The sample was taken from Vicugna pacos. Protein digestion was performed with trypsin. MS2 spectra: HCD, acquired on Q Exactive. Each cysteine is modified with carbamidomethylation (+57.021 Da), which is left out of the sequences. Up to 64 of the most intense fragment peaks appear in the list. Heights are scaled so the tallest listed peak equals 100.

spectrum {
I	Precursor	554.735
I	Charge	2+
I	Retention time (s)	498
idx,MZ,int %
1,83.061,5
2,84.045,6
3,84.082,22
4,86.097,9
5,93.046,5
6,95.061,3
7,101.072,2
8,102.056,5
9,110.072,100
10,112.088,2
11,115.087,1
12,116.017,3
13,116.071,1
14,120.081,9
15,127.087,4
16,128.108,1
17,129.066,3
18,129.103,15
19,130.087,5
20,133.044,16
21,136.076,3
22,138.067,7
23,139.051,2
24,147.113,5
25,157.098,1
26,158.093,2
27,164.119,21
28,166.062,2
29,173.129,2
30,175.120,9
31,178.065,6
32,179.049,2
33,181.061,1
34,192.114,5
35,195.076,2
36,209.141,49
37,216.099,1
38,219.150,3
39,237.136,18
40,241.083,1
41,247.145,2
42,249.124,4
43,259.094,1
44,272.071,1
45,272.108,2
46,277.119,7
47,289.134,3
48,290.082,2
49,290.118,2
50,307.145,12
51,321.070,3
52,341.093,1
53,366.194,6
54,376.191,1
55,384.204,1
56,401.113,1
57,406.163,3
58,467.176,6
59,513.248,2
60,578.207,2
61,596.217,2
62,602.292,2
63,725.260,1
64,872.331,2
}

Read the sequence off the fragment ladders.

Precursor (2+) at m/z 554.735: neutral mass 1107.455 Da.

The y ladder begins at 19.018 (water plus a proton) and is read from the C-terminus:
y1 147.113: +128.095 = K
y2 307.145: +160.032 = C(+57.02)
y3 467.176: +160.031 = C(+57.02)
y4 596.217: +129.041 = E
y5 725.260: +129.043 = E
y6 872.331: +147.071 = F
Gap between the last y ion and the whole peptide (MH+): 236.13 = a gap that could be H + V

b series, N-terminal residue first, counted from a proton (1.007):
b2 237.136: +236.129 = a gap that could be H + V
b3 384.204: +147.068 = F
b4 513.248: +129.044 = E

These singly charged ions give only part of the sequence: [236.129]FEECCK.

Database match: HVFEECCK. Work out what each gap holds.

HV accounts for the 236.129 gap (calc. 236.127).
Calculated mass 1107.448 Da; observed 1107.455 Da.

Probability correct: 0.90
Peak labels: 84.045 -> immonium E-H2O; 84.082 -> immonium K-NH3; 102.056 -> immonium E; 110.072 -> immonium H; 120.081 -> immonium F; 129.103 -> y1-H2O; 130.087 -> y1-NH3; 133.044 -> immonium C(cam); 147.113 -> y1; 209.141 -> a2; 219.150 -> internal VF-CO; 237.136 -> b2; 241.083 -> internal EE-H2O; 247.145 -> internal VF; 249.124 -> internal FE-CO; 259.094 -> internal EE; 272.071 -> internal EC-H2O; 277.119 -> internal FE; 289.134 -> y2-H2O; 290.082 -> internal EC; 290.118 -> y2-NH3; 307.145 -> y2; 321.070 -> internal CC; 366.194 -> b3-H2O; 376.191 -> internal VFE; 384.204 -> b3; 406.163 -> internal FEE; 467.176 -> y3; 513.248 -> b4; 578.207 -> y4-H2O; 596.217 -> y4; 725.260 -> y5; 872.331 -> y6